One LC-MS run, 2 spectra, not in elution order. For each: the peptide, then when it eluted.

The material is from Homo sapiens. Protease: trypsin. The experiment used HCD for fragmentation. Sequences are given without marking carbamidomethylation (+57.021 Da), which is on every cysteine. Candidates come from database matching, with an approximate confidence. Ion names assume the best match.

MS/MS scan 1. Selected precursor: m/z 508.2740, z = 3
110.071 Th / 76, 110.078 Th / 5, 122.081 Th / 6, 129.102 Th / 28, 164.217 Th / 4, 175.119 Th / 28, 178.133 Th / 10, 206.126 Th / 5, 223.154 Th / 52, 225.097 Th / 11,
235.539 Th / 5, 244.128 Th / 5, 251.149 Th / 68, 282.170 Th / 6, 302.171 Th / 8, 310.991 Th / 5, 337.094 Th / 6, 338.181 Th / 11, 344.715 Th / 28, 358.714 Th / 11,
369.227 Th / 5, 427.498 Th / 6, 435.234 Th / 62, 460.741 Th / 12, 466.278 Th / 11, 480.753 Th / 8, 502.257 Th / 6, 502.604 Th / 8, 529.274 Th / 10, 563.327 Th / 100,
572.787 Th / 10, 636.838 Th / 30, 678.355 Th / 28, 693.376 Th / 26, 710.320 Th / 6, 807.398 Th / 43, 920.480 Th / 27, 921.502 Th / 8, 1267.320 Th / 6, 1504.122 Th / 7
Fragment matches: y1 +R at 175.119; y2 +Y at 338.181; y3 +P at 435.234; y4 +K at 563.327; y4++ at 282.170; y5 +D at 678.355; y6 +E at 807.398; y7 +L at 920.480; y7++ at 460.741; y8++ +H at 529.274; y9++ +S at 572.787; y10++ +K at 636.838; y11++ +L at 693.376; b2 +HL at 251.149; b4 +KS at 466.278; b5++ +H at 302.171; b6++ +L at 358.714; b8++ +ED at 480.753; a2 at 223.154; precursor-NH3+++ at 502.604; internal SH at 225.097; internal DK at 244.128; Imm-H at 110.071
Plausible peptides:
  HLKSHLEDKPYR 99%
tR = 21.3 min

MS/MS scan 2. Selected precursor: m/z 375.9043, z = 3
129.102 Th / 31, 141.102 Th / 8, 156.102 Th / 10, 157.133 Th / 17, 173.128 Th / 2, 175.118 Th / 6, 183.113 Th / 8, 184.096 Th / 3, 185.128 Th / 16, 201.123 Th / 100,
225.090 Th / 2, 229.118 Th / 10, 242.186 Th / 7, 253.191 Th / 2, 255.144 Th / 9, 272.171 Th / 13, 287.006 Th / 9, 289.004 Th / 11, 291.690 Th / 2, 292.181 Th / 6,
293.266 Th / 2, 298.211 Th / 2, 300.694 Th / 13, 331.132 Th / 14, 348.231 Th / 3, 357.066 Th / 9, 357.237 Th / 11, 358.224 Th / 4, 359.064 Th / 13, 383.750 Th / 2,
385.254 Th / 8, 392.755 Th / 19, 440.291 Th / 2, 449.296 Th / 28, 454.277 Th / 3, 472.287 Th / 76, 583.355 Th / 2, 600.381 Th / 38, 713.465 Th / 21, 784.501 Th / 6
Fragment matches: y1 +R at 175.118; y2 +P at 272.171; y3 +L at 385.254; y4 +S at 472.287; y5 +K at 600.381; y5++ at 300.694; y6 +L at 713.465; y6++ at 357.237; y7 +A at 784.501; y7++ at 392.755; y8++ +L at 449.296; b2 +DI at 229.118; y2-NH3 at 255.144; y4-H2O at 454.277; y5-NH3 at 583.355; y5-H2O++ at 291.690; y5-NH3++ at 292.181; y6-H2O++ at 348.231; y7-H2O++ at 383.750; y8-H2O++ at 440.291; a2 at 201.123; internal LA-CO at 157.133; internal LA at 185.128; internal LK at 242.186; internal ILA at 298.211
Plausible peptides:
  DILALKSLPR 99%
tR = 39.2 min